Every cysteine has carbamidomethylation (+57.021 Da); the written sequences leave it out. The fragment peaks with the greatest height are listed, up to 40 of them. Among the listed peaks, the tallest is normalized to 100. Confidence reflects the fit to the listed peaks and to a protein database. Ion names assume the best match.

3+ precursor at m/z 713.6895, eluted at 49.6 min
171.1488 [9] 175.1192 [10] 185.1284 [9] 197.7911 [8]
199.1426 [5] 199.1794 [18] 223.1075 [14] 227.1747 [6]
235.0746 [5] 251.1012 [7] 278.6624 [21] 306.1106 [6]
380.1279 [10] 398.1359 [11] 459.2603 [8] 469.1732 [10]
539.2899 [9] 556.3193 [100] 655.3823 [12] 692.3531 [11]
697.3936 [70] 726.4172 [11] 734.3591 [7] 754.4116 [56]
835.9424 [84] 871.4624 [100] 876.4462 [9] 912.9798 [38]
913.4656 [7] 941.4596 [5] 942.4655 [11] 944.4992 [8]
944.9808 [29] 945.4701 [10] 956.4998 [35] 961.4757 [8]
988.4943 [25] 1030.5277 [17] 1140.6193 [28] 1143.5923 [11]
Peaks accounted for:
mz,ion
175.1192,y1 +R
459.2603,y4 +GLN
556.3193,y5 +P
278.6624,y5^2
655.3823,y6 +V
726.4172,y7 +A
944.4992,y9 +SM
1140.6193,y11 +PV
697.3936,y13^2 +PR
754.4116,y14^2 +N
835.9424,y15^2 +Y
871.4624,y16^2 +A
944.9808,y17^2 +M[Oxidation]
988.4943,y18^2 +S
251.1012,b2 +YS
398.1359,b3 +M[Oxidation]
469.1732,b4 +A
539.2899,y5-NH3
912.9798,y17-CH4SO^2
956.4998,y18-CH4SO^2
380.1279,b3-H2O
223.1075,a2
692.3531,precursor-CH4SO^3
235.0746,internal-SM[Oxidation]
306.1106,internal-SM[Oxidation]A
Leading candidate: YSM[Oxidation]AYNPRPVSMAVPGLNR
Estimated probability: 99%
Modifications: oxidation on M3
Chemical formula: C93H147N27O27S2
Calculated monoisotopic mass: 2138.0401 Da
Mass error: +3.1 ppm
Share of listed intensity explained: 84%
Bonds covered: 13 of 18

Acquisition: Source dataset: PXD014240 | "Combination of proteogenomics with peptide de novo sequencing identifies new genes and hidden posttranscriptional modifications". organism=Sordaria macrospora. Conditions of this sample: strain: R19027 (wild type); genotype: wild type; genome: PRJNA391581; material: mycelium; time: 7 days; medium: BMM liquid medium; method: trypsin digestion, pH 8. Peptides were produced with trypsin as the protease.